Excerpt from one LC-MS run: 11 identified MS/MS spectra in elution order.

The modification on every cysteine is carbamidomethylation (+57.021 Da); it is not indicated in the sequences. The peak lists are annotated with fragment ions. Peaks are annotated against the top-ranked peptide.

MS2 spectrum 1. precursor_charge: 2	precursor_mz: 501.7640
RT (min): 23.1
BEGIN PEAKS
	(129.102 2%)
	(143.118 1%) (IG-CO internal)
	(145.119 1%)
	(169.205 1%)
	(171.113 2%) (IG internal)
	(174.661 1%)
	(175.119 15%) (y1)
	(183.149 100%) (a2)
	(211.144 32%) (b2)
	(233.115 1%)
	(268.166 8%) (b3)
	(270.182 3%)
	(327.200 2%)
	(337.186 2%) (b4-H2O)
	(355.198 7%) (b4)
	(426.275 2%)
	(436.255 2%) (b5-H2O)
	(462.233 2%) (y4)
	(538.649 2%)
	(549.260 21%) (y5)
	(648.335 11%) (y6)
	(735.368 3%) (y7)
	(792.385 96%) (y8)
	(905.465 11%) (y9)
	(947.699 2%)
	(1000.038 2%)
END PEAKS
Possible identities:
1) PIGSVSATDR: high
Elemental formula: C41H71N13O16
Theoretical neutral mass: 1001.5142 Da
From protein: Protocadherin beta-7 (PCDHB7, Q9Y5E2)
Protein positions: 469-478
Observed mass: 1001.513 Da
Residues whose order the peaks leave open: A7-D9

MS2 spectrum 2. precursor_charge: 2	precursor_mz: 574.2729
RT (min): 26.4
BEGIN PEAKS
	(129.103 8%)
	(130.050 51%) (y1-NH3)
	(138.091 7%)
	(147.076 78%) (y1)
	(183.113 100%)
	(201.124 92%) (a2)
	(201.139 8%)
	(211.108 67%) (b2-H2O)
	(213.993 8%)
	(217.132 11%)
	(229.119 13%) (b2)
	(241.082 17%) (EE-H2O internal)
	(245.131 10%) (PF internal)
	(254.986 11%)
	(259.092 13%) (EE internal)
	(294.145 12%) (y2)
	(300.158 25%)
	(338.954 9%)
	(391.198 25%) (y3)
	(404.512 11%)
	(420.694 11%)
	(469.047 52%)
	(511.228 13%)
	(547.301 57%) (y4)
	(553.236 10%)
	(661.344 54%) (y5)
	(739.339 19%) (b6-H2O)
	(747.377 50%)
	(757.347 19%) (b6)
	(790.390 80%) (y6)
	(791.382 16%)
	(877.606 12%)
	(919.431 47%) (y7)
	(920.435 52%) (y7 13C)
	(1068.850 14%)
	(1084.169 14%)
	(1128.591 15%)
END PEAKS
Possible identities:
1) EVEENRPFQ: high
Elemental formula: C49H74N14O18
Theoretical neutral mass: 1146.5306 Da
From protein: Protocadherin beta-7 (PCDHB7, Q9Y5E2)
Protein positions: 780-788
Observed mass: 1146.531 Da
Residues whose order the peaks leave open: E1-V2

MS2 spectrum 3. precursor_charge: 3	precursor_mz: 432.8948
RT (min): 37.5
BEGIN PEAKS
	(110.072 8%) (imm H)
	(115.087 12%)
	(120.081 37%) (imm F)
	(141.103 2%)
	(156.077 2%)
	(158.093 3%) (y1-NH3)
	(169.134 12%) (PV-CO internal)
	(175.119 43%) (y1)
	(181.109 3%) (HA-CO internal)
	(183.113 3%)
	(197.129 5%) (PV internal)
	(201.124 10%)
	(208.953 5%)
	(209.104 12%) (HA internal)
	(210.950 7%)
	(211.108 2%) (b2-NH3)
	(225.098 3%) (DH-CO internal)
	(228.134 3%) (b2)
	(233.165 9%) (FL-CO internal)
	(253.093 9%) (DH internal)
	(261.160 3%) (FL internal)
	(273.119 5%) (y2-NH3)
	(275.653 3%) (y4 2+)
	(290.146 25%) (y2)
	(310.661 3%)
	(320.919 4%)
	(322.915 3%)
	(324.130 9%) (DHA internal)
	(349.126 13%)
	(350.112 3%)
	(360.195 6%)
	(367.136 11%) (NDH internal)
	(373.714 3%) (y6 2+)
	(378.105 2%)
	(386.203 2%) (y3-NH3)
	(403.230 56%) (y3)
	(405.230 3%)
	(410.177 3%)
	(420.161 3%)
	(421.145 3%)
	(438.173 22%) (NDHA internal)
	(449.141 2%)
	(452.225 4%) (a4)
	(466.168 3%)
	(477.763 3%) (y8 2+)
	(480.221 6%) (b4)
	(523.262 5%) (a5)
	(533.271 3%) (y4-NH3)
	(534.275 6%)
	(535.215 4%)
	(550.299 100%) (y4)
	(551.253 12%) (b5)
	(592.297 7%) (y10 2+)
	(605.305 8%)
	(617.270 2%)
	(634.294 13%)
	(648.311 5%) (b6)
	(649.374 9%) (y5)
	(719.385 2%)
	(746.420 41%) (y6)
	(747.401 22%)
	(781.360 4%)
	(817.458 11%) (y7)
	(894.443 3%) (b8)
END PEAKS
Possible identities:
1) INDHAPVFLDR: high
Elemental formula: C58H89N17O17
Theoretical neutral mass: 1295.6622 Da
From protein: Protocadherin beta-7 (PCDHB7, Q9Y5E2)
Protein positions: 126-136
Observed mass: 1295.663 Da
Residues whose order the peaks leave open: none

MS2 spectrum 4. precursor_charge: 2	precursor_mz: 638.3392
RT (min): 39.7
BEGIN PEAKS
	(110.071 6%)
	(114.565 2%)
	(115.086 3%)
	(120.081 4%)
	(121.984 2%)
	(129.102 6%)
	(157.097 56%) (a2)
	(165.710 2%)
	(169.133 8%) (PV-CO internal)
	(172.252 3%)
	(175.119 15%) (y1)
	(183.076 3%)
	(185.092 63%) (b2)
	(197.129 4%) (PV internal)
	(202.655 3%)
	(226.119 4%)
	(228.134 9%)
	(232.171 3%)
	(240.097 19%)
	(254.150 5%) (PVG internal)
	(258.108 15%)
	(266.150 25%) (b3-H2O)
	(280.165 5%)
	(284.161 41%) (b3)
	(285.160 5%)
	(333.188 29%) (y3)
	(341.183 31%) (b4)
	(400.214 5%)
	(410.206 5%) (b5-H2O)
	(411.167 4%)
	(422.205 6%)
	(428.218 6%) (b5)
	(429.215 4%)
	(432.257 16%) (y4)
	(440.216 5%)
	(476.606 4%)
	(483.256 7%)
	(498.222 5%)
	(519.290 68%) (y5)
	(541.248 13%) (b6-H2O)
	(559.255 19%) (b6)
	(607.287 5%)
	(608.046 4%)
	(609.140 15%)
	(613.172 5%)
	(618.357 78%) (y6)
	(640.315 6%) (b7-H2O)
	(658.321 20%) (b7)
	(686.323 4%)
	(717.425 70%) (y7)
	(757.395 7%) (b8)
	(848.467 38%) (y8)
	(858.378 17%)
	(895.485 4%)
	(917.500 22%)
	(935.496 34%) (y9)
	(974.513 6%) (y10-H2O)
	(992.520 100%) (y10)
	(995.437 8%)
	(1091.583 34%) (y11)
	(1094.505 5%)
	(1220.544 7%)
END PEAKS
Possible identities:
1) SPVGSMVVSVSAR: high
Elemental formula: C53H94N16O18S
Theoretical neutral mass: 1274.6653 Da
From protein: Protocadherin beta-7 (PCDHB7, Q9Y5E2)
Protein positions: 255-267
Observed mass: 1274.664 Da
Residues whose order the peaks leave open: S1-P2, S11-A12

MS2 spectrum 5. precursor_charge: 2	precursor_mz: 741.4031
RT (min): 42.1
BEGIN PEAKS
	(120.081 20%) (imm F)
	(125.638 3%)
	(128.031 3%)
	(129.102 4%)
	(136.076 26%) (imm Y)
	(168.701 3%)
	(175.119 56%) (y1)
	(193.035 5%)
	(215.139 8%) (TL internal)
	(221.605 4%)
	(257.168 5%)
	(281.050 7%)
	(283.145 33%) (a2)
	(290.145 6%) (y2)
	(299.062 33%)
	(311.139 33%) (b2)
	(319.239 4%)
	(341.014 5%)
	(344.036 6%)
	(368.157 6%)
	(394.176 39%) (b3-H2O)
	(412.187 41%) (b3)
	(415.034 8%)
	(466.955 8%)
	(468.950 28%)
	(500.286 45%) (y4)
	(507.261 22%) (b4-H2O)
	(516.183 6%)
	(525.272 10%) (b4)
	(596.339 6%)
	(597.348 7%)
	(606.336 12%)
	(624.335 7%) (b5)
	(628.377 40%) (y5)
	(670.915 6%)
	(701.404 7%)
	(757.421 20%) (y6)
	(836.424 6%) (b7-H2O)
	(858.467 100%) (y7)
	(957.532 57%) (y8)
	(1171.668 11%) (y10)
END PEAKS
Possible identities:
1) FYTLVTEKPLDR: high
Elemental formula: C69H108N16O20
Theoretical neutral mass: 1480.7926 Da
From protein: Protocadherin beta-7 (PCDHB7, Q9Y5E2)
Protein positions: 400-411
Observed mass: 1480.792 Da
Residues whose order the peaks leave open: F1-Y2, P9-L10

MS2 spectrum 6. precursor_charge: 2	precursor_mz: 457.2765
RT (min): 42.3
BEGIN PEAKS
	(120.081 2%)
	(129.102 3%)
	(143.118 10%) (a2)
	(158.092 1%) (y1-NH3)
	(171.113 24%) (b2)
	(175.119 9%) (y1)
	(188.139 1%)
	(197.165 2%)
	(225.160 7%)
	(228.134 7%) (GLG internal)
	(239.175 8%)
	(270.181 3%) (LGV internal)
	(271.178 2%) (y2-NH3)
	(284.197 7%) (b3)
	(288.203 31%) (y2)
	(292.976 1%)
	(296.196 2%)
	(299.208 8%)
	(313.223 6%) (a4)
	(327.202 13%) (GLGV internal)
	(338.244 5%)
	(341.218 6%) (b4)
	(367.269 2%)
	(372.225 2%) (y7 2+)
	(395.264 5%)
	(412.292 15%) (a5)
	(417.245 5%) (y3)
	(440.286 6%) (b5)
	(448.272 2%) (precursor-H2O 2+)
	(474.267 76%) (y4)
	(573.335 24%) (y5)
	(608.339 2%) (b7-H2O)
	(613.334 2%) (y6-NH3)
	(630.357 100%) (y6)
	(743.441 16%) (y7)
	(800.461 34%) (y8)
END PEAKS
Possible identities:
1) LGLGVGELR: high
Elemental formula: C40H72N12O12
Theoretical neutral mass: 912.5393 Da
From protein: Protocadherin beta-7 (PCDHB7, Q9Y5E2)
Protein positions: 52-60
Observed mass: 912.538 Da
Residues whose order the peaks leave open: none

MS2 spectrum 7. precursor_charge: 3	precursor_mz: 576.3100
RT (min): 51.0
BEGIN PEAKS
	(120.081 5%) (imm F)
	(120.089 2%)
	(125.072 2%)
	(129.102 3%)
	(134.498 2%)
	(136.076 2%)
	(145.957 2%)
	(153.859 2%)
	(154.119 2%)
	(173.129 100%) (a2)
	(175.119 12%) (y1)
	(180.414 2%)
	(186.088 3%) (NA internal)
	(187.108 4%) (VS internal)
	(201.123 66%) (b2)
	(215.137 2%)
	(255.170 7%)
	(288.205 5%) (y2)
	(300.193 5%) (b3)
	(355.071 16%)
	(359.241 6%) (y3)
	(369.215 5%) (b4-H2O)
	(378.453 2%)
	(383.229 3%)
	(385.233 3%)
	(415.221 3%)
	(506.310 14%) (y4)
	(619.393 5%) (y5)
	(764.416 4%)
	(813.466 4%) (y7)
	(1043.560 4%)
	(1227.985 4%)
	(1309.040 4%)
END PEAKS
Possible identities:
1) SLVSINADNGHLFALR: high
Elemental formula: C76H123N23O23
Theoretical neutral mass: 1725.9162 Da
Observed mass: 1725.908 Da
Residues whose order the peaks leave open: S1-L2, S4-N9, G10-H11

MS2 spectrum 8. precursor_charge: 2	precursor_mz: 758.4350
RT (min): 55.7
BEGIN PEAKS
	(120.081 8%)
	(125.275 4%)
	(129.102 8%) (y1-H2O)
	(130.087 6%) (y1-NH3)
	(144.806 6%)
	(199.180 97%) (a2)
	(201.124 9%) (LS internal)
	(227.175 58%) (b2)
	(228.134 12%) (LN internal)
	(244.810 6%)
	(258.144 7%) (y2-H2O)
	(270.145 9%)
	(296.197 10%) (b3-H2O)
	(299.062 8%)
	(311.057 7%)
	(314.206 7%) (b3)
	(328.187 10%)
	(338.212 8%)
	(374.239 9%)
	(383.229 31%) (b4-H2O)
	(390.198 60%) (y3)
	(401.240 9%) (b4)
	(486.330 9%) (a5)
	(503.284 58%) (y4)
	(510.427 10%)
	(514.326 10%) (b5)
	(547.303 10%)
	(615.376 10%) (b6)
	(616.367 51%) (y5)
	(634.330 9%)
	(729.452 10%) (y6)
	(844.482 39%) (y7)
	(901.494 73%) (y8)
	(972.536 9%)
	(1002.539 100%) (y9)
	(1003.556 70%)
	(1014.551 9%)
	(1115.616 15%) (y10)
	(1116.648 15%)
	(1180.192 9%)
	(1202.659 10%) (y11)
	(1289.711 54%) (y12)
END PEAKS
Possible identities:
1) LLSSLTGDLLLNEK: high
Elemental formula: C67H118N16O23
Theoretical neutral mass: 1514.8556 Da
From protein: Protocadherin beta-7 (PCDHB7, Q9Y5E2)
Protein positions: 76-89
Observed mass: 1514.855 Da
Residues whose order the peaks leave open: N12-K14

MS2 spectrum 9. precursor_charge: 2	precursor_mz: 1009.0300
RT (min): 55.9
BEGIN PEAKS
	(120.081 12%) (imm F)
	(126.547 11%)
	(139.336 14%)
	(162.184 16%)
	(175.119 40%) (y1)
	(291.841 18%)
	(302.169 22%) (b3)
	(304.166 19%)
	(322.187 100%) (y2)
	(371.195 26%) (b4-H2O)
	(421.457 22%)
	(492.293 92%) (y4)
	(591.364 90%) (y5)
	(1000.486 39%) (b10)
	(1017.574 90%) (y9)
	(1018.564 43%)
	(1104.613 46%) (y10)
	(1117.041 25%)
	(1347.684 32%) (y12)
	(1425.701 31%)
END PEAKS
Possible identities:
1) SLTSPIAENSPETVVAVFR: fairly high
Elemental formula: C89H145N23O30
Theoretical neutral mass: 2016.0528 Da
From protein: Protocadherin beta-7 (PCDHB7, Q9Y5E2)
Protein positions: 351-369
Observed mass: 2016.045 Da
Residues whose order the peaks leave open: S1-T3, S4-A7, E8-N9, P11-V14, A16-V17

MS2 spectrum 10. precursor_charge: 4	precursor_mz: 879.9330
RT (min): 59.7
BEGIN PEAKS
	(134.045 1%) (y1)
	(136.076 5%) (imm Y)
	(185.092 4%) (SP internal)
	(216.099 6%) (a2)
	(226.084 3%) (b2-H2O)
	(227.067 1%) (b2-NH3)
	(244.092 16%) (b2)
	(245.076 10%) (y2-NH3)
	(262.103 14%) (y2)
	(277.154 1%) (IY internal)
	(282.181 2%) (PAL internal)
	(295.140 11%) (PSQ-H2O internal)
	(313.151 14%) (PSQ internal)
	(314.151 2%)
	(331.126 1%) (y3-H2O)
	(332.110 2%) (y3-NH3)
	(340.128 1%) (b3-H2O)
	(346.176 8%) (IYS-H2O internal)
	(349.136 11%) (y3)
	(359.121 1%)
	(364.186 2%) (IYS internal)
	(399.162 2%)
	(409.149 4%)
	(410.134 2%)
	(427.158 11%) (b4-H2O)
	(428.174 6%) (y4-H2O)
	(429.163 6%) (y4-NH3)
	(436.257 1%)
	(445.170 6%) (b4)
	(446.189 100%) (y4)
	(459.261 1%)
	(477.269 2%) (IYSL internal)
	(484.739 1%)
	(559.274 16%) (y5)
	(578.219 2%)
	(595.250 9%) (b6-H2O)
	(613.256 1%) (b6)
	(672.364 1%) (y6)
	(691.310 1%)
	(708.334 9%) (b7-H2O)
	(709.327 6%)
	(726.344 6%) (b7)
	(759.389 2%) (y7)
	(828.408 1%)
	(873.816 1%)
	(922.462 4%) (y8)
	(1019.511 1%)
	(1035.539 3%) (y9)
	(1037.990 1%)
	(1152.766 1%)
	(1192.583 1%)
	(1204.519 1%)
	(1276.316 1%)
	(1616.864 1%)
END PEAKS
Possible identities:
1) ENNSPALPIGSVSATDRDSGTNAQVIYSLLPSQD: fairly high
Elemental formula: C148H238N42O57
Theoretical neutral mass: 3515.7016 Da
From protein: Protocadherin beta-7 (PCDHB7, Q9Y5E2)
Protein positions: 462-495
Observed mass: 3515.703 Da
Residues whose order the peaks leave open: E1-N2, N3-S4, P5-A6, P8-V25

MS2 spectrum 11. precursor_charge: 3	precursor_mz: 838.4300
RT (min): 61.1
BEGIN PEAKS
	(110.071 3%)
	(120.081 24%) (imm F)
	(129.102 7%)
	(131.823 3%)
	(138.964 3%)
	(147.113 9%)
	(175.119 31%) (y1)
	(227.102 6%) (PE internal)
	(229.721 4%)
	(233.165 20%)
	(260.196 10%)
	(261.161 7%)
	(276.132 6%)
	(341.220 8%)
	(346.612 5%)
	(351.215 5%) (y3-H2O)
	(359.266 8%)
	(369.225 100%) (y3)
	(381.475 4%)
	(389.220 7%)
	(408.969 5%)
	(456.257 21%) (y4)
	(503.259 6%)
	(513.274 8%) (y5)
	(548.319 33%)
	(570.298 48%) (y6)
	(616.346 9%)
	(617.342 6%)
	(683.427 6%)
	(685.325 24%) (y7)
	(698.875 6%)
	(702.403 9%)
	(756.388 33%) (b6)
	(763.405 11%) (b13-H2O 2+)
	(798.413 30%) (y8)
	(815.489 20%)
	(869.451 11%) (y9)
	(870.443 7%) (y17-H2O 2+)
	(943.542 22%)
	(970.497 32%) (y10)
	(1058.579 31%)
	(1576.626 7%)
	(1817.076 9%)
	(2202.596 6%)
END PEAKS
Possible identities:
1) LDREEIPEFSLTLTALDGGSPPR: fairly high
Elemental formula: C110H177N29O38
Theoretical neutral mass: 2512.2809 Da
From protein: Protocadherin beta-7 (PCDHB7, Q9Y5E2)
Protein positions: 200-222
Observed mass: 2512.268 Da
Residues whose order the peaks leave open: L1-I6, P7-L13

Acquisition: This sample is of Homo sapiens origin. Fragmented using HCD.